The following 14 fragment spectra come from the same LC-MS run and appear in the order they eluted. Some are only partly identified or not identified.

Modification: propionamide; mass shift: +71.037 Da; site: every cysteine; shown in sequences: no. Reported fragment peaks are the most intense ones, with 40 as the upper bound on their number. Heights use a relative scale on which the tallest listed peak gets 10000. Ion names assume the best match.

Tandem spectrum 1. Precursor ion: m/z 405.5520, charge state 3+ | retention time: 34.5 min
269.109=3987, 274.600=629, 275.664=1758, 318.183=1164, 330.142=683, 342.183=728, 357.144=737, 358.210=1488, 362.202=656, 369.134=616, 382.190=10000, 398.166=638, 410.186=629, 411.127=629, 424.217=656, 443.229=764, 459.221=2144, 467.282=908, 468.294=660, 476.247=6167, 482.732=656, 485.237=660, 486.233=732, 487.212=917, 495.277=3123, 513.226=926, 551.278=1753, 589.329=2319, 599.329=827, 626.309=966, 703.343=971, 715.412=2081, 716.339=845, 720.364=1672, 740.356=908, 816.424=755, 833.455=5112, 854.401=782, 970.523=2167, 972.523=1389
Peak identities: no assignments
Top hit: no reliable match

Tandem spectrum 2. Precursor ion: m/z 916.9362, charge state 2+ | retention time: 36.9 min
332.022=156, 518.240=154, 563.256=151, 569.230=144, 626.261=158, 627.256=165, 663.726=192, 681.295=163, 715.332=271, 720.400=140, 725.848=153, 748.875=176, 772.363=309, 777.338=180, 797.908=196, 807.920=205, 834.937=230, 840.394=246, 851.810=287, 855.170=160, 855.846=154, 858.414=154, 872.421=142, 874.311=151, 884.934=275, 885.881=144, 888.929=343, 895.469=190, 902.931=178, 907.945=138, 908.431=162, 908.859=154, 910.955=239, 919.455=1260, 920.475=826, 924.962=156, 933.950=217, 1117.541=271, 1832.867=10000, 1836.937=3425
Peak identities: no assignments
Top hit: unidentified

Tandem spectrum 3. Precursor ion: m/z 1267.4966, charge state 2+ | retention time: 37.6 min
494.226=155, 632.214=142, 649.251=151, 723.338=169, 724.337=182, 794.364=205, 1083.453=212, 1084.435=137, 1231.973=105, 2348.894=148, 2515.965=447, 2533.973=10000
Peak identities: 494.226 y4+, 723.338 y6+, 794.364 y7+, 1083.453 y9+, 2348.894 y20+, 2533.973 prec+
Top hit: NADMSEDM(+15.99)QQDAVDCATQAM(+15.99)EK
Chance of being right: 30%
Other contenders: NADM(+15.99)SEDMQQDAVDCATQAM(+15.99)EK 30%
The fragments leave the site open.

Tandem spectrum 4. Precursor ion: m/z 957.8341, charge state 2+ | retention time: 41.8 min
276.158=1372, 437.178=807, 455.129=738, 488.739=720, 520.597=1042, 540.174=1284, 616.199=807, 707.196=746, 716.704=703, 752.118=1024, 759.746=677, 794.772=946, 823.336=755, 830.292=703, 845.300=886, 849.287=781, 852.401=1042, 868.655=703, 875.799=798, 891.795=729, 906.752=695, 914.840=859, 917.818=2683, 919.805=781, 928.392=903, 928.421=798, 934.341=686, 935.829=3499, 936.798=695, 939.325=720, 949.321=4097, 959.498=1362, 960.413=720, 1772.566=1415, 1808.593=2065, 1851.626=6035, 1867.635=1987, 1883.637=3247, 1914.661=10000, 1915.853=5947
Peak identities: no assignments
Top hit: unidentified

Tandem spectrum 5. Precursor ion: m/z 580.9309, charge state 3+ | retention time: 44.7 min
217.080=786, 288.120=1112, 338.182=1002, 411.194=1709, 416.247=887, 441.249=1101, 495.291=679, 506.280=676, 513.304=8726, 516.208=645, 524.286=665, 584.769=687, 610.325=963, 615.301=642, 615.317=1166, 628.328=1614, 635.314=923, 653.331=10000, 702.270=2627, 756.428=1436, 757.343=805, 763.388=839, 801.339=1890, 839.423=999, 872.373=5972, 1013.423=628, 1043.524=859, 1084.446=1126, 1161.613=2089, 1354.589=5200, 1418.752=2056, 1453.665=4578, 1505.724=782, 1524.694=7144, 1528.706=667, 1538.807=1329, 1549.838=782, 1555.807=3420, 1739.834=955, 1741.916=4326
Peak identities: no assignments
Top hit: not identified

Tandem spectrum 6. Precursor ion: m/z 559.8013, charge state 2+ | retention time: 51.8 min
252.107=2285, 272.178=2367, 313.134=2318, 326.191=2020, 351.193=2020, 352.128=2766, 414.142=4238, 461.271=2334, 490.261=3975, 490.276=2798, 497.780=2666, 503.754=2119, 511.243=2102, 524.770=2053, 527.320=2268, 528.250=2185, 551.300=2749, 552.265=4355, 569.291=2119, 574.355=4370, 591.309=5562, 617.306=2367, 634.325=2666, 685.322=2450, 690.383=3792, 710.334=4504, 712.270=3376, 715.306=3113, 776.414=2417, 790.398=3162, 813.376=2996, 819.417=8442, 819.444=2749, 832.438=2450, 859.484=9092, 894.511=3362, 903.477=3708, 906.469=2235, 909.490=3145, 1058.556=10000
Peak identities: 490.261 y4+, 591.309 y5+, 690.383 y6+, 819.417 y7+, 272.178 a2+
Top hit: LWEVTVTDR
Chance of being right: 85%
Protein: NF-kappa-B inhibitor-interacting Ras-like protein 1 (NKIRAS1, Q9NYS0)

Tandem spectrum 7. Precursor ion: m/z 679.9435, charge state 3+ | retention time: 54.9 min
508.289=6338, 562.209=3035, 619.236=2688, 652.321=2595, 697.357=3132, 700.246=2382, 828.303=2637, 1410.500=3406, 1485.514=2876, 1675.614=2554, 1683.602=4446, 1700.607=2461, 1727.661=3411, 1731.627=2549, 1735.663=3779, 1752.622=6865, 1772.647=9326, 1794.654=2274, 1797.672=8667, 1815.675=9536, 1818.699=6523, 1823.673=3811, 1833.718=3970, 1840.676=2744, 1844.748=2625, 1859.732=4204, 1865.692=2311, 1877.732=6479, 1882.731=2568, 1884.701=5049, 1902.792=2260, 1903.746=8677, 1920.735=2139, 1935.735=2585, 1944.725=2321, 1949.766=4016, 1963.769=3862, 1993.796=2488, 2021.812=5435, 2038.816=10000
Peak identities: no assignments
Top hit: no confident match

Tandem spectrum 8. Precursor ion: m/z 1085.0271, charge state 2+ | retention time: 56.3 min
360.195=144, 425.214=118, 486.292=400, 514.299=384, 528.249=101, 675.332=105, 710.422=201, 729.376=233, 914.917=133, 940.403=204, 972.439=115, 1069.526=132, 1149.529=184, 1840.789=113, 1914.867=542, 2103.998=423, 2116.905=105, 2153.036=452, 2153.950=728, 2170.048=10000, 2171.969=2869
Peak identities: 486.292 y4+, 729.376 y6+, 360.195 b3+, 675.332 b6+, 1149.529 b10+
Top hit: M(+15.99)IVSDIM(+15.99)QQAQYDQPLEK
Chance of being right: 90%
Protein: A-kinase anchor protein 10, mitochondrial (AKAP10, O43572)

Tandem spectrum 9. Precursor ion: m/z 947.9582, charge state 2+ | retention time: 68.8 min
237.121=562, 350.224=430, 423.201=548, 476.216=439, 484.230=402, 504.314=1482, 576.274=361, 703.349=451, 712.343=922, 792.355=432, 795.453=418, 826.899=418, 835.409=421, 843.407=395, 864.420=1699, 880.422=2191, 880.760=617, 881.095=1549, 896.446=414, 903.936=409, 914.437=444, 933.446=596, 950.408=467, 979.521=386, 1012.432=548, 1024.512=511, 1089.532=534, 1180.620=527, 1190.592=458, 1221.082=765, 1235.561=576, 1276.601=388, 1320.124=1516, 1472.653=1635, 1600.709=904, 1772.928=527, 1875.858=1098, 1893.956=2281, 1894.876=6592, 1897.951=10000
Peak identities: 576.274 b5+, 933.446 b8+, 703.349 y6-NH3+, 903.936 y15-NH3++
Top hit: AAMCKPLM(+15.99)QNRGVSCK
Chance of being right: 20%
Other contenders: HTGHKSACVPNMTERR 20%; AAM(+15.99)CKPLMQNRGVSCK 10%
Likely co-fragmented peptide: FFQPTEM(+15.99)ASQDFFQR [z=2] - 423.201 b3+, 712.343 y5+, 1472.653 y12+, 1600.709 y13+

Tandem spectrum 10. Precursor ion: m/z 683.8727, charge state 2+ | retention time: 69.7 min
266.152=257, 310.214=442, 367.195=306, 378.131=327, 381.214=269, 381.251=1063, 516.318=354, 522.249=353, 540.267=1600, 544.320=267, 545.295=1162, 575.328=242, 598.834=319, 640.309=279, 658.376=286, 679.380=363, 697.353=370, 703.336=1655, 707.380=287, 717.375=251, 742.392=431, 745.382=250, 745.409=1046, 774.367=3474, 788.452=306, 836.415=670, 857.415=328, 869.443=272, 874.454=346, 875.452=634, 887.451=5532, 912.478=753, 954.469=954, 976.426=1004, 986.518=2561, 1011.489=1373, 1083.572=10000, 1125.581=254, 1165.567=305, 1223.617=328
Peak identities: no assignments
Top hit: no confident match

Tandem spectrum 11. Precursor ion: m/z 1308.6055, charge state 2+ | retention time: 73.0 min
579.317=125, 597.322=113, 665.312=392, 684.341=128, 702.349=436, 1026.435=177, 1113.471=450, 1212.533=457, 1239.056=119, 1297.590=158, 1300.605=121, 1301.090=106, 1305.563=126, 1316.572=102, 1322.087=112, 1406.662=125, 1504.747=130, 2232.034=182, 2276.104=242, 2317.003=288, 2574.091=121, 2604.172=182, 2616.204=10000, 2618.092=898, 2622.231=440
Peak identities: 665.312 y6+, 1026.435 y9+, 1113.471 y10+, 1212.533 y11+, 2317.003 y20+, 702.349 b6+, 684.341 b6-H2O+, 2616.204 prec+
Top hit: VTVVCEPEDYVVVSTEMQSSESK
Chance of being right: 90%
Protein: Bifunctional purine biosynthesis protein ATIC (ATIC, P31939)

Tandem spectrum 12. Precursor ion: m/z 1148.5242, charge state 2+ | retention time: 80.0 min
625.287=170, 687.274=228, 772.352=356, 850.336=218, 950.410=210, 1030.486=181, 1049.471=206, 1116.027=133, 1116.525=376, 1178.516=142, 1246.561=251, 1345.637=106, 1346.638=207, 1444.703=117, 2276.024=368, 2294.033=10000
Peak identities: no assignments
Top hit: no peptide assigned

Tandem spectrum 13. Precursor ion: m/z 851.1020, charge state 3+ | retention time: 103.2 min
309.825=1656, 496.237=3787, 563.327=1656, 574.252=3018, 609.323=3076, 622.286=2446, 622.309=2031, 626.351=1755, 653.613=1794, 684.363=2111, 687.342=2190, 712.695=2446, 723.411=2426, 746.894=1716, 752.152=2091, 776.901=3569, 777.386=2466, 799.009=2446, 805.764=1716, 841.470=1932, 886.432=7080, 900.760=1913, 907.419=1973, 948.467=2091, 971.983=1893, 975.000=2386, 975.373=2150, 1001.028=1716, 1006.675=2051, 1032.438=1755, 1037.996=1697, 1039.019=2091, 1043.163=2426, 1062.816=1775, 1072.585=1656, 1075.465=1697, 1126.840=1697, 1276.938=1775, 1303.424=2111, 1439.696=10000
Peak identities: 496.237 y3+, 609.323 y4+, 1439.696 y11+, 776.901 y12++, 574.252 b5+, 687.342 b6+, 886.432 b8+
Top hit: IEMAELAQILPTEENFLLCFR
Chance of being right: 90%
Protein: Calretinin (CALB2, P22676)

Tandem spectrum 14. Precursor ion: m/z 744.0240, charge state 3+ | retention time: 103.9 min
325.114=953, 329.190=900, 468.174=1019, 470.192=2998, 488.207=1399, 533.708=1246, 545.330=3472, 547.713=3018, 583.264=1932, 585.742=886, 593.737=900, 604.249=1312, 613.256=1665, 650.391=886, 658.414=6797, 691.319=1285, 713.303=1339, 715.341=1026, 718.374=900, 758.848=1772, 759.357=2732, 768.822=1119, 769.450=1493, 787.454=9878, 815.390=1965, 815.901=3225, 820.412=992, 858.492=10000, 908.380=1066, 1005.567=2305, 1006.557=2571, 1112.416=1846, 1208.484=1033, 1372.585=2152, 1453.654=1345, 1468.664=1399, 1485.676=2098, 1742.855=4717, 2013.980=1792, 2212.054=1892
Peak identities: no assignments
Top hit: no peptide assigned

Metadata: The biological source of the sample is Homo sapiens. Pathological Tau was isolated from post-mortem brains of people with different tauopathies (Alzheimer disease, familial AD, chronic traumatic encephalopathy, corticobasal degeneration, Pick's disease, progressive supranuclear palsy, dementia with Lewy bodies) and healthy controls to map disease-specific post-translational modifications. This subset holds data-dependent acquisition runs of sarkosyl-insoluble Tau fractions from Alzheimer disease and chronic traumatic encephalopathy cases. Proteins were cut into peptides with trypsin. Mass spectrometer used: timsTOF Pro.